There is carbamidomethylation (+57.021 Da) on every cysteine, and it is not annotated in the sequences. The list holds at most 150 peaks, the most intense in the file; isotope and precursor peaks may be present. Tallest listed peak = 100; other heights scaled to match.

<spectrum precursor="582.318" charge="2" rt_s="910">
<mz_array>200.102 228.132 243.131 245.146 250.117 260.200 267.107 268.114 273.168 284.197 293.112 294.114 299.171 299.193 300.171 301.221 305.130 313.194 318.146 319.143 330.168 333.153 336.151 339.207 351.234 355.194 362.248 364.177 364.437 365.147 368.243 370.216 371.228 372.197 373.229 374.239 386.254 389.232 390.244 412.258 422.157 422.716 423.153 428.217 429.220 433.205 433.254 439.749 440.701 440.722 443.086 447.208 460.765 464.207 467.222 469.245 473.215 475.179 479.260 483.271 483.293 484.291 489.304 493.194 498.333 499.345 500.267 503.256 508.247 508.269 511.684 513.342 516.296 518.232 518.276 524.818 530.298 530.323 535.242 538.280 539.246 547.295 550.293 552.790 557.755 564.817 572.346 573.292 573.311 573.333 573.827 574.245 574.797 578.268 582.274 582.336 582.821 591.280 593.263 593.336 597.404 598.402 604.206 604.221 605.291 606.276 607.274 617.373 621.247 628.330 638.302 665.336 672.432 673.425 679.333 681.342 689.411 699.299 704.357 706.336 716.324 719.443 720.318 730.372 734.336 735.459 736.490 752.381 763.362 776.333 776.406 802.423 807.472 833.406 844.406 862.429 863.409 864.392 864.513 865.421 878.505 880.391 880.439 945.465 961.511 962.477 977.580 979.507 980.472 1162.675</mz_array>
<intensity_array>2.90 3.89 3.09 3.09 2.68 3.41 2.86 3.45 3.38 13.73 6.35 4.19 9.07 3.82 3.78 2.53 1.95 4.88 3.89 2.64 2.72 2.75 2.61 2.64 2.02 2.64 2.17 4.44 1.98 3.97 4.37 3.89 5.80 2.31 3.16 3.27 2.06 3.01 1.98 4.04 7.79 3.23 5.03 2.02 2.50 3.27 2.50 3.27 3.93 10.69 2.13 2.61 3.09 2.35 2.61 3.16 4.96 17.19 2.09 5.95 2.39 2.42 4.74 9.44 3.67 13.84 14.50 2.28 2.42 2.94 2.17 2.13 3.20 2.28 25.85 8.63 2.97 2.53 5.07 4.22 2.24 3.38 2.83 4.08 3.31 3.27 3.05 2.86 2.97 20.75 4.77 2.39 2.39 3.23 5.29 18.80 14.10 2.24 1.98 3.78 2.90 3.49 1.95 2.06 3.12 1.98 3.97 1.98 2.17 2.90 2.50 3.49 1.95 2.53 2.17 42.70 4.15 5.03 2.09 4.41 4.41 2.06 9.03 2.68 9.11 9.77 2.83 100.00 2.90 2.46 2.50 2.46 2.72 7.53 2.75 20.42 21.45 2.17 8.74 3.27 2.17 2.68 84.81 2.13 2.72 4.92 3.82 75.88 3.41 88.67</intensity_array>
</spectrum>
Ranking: {"ALVQAYEELK": "near certain"}
Modifications: none | Elemental formula: C53H86N12O17 | Calculated mass: 1162.6234 Da | Matched intensity: 47% | Organism: Saccharomyces cerevisiae | Neutral mass: 1162.621 Da | Residues the ladder does not order: A1-L2, L9-K10
Interpreted peaks: 260.200 y2+ +LK, 389.232 y3+ +E, 518.276 y4+ +E, 681.342 y5+ +Y, 752.381 y6+ +A, 880.439 y7+ +Q, 440.722 y7++, 979.507 y8+ +V, 284.197 b3+ +ALV, 412.258 b4+ +Q, 483.293 b5+ +A, 371.228 y3-H2O+, 500.267 y4-H2O+, 862.429 y7-H2O+, 863.409 y7-NH3+, 961.511 y8-H2O+, 962.477 y8-NH3+, 538.280 y9-NH3++, 573.311 precursor-H2O++, 200.102 internal QA, 228.132 internal VQ, 243.131 internal EL, 293.112 internal YE, 299.171 internal VQA, 422.157 internal YEE, 493.194 internal AYEE, 535.242 internal YEEL

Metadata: The sample under study is from Saccharomyces cerevisiae. Conditions of this sample: strain: BY4741; material: isolated vacuoles; genotype: vps35 deletion; time: stationary phase. The sample was digested using trypsin. Which instrument? timsTOF Pro.